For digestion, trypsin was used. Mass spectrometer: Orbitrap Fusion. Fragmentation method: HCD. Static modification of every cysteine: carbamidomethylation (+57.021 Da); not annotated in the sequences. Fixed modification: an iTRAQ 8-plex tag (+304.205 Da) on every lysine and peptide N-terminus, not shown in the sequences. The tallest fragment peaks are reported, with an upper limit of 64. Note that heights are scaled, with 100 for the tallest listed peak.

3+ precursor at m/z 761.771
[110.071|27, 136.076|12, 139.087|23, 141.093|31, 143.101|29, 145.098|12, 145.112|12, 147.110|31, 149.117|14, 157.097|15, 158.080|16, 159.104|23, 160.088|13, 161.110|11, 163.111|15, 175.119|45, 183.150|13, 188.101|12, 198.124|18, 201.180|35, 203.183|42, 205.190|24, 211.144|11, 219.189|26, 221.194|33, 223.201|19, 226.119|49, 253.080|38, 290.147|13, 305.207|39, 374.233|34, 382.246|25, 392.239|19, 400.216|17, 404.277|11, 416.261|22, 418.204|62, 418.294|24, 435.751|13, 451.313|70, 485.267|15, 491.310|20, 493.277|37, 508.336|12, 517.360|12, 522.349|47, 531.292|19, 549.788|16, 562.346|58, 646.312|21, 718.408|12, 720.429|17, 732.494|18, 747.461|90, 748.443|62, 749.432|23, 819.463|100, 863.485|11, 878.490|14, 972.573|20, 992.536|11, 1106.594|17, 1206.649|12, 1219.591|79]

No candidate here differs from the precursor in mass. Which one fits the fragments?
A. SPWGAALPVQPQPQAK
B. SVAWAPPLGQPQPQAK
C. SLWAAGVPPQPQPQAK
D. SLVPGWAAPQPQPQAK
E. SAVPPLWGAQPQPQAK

Choice B (SVAWAPPLGQPQPQAK).

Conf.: very high, 99%
Assigned peaks: y4^2+ (374.233) | b1 (392.239) | y1 (451.313) | b2 (491.310) | PPLGQ internal (493.277) | y2 (522.349) | b3 (562.346) | y4 (747.461) | b5 (819.463) | y6 (972.573)